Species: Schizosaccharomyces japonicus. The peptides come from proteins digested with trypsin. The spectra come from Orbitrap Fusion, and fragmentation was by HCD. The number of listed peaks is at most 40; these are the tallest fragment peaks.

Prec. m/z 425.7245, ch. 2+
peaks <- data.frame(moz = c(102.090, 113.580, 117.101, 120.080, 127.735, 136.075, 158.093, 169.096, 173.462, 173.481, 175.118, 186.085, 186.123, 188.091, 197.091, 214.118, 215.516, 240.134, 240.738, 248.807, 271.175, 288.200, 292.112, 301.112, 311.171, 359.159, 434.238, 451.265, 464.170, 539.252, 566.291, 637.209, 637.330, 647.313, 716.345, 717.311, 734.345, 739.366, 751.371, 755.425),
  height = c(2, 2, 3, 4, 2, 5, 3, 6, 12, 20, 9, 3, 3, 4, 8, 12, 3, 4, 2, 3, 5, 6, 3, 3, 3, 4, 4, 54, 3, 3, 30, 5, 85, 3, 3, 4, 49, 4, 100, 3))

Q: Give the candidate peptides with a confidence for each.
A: VNADYIR [0.99]

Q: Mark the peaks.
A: 751.371 is y6, 637.330 is y5, 451.265 is y3, 734.345 is y6-NH3, 566.291 is y4, 214.118 is b2, 175.118 is y1, 197.091 is b2-NH3, 288.200 is y2, 271.175 is y2-NH3, 136.075 is imm Y, 434.238 is y3-NH3, 186.123 is a2, 301.112 is int. NAD, 186.085 is int. NA, 158.093 is y1-NH3

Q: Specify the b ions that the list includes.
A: b2.

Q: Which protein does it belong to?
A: Acetyl-CoA/biotin carboxylase (cut6, B6K3W9), residues 133 to 139.